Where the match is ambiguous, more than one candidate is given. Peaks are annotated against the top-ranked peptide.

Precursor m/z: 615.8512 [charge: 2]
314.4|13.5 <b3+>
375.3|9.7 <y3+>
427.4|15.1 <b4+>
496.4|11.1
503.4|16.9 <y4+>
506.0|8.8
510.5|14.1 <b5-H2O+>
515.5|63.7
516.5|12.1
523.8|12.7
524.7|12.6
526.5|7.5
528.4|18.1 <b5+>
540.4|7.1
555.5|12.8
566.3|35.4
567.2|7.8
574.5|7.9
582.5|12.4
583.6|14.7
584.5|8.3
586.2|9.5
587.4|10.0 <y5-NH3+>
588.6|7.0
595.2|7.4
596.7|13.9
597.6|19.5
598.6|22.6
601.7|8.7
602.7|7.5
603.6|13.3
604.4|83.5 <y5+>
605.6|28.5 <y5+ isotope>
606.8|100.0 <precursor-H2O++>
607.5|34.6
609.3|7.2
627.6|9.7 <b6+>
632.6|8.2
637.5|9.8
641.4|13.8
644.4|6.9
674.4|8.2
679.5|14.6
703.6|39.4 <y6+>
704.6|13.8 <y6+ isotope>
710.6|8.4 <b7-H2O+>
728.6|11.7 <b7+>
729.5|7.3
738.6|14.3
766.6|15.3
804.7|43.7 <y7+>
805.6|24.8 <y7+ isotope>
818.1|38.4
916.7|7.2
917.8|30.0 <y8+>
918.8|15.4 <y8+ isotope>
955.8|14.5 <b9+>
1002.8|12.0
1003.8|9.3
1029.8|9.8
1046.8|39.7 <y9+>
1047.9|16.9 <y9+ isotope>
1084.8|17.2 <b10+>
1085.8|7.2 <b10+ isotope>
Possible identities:
  AIELTVTQVEK 99%
PTMs: none
Chemical formula: C54H95N13O19
Calculated monoisotopic mass: 1229.6867 Da
Precursor mass error: +0.9 ppm
Intensity explained: 52%
Cleavages seen: 9 of 10
Residues whose order the peaks leave open: A1-I2

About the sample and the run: Origin (species): Selaginella moellendorffii. Digestion of the proteins employed trypsin. The mass spectrometer used for acquisition was Orbitrap Fusion Lumos. Fragment masses are of low resolution, good to about 0.5 m/z.